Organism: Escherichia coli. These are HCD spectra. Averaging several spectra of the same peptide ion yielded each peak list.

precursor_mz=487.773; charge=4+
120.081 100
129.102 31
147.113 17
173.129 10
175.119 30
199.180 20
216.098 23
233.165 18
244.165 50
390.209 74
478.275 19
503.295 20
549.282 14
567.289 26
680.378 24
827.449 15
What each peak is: 120.081 (immonium F); 244.165 (y2); 129.102 (y1-H2O); 567.289 (b5); 680.378 (b6); 216.098 (internal-SQ); 147.113 (y1); 827.449 (y7); 549.282 (b5-H2O)
Top candidate: KGFFSLLLSQLFHGEPK
Conf.: 90%
Could also be: none in contention
Chemical formula: C94H142N22O23
Calculated mass: 1947.0618 Da
Explained intensity: 61%
Cleavages seen: 5 of 16
Source protein: Magnesium and cobalt efflux protein CorC (corC, P0AE78)
Position in protein: 16-32
Protein's organism: Escherichia coli